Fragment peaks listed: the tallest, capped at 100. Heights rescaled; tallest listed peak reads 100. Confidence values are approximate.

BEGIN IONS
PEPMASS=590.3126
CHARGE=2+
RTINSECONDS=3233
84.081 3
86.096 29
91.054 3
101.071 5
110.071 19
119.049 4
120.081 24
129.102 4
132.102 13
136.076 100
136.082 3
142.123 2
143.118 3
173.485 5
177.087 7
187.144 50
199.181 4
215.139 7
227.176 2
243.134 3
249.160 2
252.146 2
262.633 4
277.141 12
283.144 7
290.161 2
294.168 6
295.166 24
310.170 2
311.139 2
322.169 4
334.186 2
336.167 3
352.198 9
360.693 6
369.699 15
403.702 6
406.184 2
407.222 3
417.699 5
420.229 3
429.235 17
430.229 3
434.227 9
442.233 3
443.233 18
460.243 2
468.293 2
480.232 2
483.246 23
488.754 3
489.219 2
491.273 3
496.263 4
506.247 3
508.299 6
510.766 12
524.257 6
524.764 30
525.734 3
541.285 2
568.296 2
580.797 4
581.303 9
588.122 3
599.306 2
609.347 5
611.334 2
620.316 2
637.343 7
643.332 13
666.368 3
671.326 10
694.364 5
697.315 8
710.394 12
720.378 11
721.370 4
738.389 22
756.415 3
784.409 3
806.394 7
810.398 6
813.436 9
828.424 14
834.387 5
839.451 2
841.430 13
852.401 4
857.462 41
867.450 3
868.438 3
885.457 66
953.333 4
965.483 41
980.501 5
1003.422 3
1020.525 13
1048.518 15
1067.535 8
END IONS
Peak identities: L/I immonium at 86.10; H immonium at 110.07; F immonium at 120.08; y1 at 132.10; Y immonium at 136.08; a2 at 187.14; b2 at 215.14; internal FY-CO at 283.14; internal HR at 294.17; y2 at 295.17; b5-H2O 2+ at 310.17; internal FY at 311.14; b3-H2O at 334.19; b3 at 352.20; b6-H2O 2+ at 360.69; b6 2+ at 369.70; b7-H2O 2+ at 434.23; y3 at 442.23; b7 2+ at 443.23; y7 2+ at 483.25; b4-NH3 at 491.27; b4 at 508.30; internal HRET at 524.26; b8 2+ at 524.76; parent-H2O 2+ at 581.30; a5 at 609.35; b5-NH3 at 620.32; b5 at 637.34; a6 at 710.39; b6-H2O at 720.38; b6-NH3 at 721.37; b6 at 738.39; y6 at 828.42; a7 at 857.46; b7-H2O at 867.45; b7-NH3 at 868.44; b7 at 885.46; y7 at 965.48; a8 at 1020.53; b8 at 1048.52
Potential peptides:
- TLHRETFYL, 99%
Modified residues: none
Calculated monoisotopic mass: 1178.6084 Da
Explained intensity: 71%
Source protein: G1/S-specific cyclin-E2 (CCNE2, O96020)
Position in protein: 157-165
Protein's organism: Homo sapiens

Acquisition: Sampled organism(s): Homo sapiens. Experimental condition: run type: fraction series; strain: SK-N-MC expressing HLA-A*02:01; material: cells; health: Ewing sarcoma; treatment: interferon gamma; dose: 100 IU/mL; time: 24 h; extract: HLA class I peptides (bb7.2 immunoprecipitation); fraction: 3. Protease: none. For these measurements the instrument was Orbitrap Fusion and fragmentation was done by HCD.